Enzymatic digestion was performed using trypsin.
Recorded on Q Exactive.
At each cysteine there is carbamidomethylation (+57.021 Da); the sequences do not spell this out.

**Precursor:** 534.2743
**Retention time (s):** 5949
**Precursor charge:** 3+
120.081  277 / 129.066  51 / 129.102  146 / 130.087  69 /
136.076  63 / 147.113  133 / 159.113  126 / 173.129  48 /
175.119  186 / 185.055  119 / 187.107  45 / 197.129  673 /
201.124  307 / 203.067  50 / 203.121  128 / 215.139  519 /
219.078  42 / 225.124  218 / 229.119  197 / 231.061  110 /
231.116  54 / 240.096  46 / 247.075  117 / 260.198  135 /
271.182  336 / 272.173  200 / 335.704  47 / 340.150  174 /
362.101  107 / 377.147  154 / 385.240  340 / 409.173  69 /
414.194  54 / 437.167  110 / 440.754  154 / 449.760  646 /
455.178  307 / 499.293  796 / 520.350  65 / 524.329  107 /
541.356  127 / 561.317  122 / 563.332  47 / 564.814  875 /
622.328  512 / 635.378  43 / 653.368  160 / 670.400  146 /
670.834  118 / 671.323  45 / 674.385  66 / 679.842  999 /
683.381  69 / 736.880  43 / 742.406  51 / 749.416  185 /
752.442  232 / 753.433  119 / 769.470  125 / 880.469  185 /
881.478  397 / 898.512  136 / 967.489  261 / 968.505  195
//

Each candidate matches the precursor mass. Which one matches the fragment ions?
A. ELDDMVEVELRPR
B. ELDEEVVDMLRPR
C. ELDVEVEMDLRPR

ELDDMVEVELRPR, choice A.

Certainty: 90%
Interpreted peaks: 175.12 is y1; 201.12 is internal-LD-CO; 203.07 is internal-DD-CO; 203.12 is internal-MV-CO; 215.14 is a2; 219.08 is internal-DM-CO; 225.12 is b2-H2O; 229.12 is internal-LD; 231.06 is internal-DD; 231.12 is internal-MV; 247.08 is internal-DM; 271.18 is y4 2+; 272.17 is y2; 335.70 is y5 2+; 340.15 is b3-H2O; 362.10 is internal-DDM; 385.24 is y6 2+; 440.75 is y7-H2O 2+; 449.76 is y7 2+; 455.18 is b4-H2O; 499.29 is y8 2+; 524.33 is y4-NH3; 541.36 is y4; 564.81 is y9 2+; 622.33 is y10 2+; 653.37 is y5-NH3; 670.40 is y5; 670.83 is y11-H2O 2+; 671.32 is y11-NH3 2+; 679.84 is y11 2+; 752.44 is y6-NH3; 769.47 is y6; 881.48 is y7-NH3; 898.51 is y7